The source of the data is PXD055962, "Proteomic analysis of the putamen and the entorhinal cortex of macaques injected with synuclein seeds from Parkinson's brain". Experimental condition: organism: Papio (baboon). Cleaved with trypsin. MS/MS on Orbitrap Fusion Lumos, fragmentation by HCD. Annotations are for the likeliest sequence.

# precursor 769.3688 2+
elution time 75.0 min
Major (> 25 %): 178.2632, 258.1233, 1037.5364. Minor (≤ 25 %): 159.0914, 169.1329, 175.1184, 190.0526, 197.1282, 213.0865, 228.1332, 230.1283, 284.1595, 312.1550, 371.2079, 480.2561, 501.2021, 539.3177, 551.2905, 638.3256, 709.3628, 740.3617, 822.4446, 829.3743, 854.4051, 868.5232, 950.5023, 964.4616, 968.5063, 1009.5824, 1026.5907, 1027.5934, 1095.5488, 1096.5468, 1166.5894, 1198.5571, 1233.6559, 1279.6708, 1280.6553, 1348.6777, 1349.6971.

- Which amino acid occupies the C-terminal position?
  R, that is, arginine.

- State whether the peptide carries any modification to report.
  Yes, it has acetylation on the N-terminus and oxidation on M1.

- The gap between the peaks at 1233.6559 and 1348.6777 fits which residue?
  It works out to 115.0218, which fits aspartate (D) (residue mass 115.0269).

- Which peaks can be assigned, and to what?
  y1 at 175.1184; y4 at 480.2561; y5 at 551.2905; y6 at 638.3256; y7 at 709.3628; y8 at 822.4446; y9 at 950.5023; y10 at 1037.5364; y12 at 1233.6559; y13 at 1348.6777; b1 at 190.0526; b4 at 501.2021; b7 at 829.3743; PVS internal at 284.1595; DPV internal at 312.1550

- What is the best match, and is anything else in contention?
  [+42.0106]-M[+15.9949]DPVSQLASAGTFR (99%)
Likely also present: WAIAQLNYADMLK [z=2] - b2 at 258.1233; b3 at 371.2079; y6 at 740.3617; y7 at 854.4051; y9 at 1095.5488; y10 at 1166.5894; y11 at 1279.6708